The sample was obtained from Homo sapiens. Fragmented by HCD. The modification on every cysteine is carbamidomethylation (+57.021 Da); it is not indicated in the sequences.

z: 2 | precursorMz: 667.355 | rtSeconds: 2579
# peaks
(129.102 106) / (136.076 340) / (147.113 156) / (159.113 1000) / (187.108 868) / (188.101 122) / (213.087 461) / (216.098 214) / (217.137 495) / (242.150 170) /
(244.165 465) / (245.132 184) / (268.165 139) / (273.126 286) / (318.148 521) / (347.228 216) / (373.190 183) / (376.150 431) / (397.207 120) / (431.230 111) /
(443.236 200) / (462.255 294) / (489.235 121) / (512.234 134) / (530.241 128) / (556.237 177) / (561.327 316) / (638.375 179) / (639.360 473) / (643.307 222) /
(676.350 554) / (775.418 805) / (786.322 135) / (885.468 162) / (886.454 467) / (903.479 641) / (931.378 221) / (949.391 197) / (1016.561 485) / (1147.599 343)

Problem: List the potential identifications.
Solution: SVMLQVDVDTVK
How sure: 99%
Other contenders: none close

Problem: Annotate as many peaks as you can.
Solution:
y1-H2O+	129.102
y1+	147.113
a2+	159.113
b2+	187.108
int. ML-CO	217.137
int. LQ	242.150
int. ML	245.132
b3+	318.148
y3+	347.228
int. MLQ	373.190
b4+	431.230
y8-H2O++	443.236
y4+	462.255
y5+	561.327
y6+	676.350
y7+	775.418
y8-H2O+	885.468
y8-NH3+	886.454
y8+	903.479
y9+	1016.561
y10+	1147.599

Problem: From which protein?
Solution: Methanethiol oxidase (SELENBP1, Q13228), residues 422 to 433.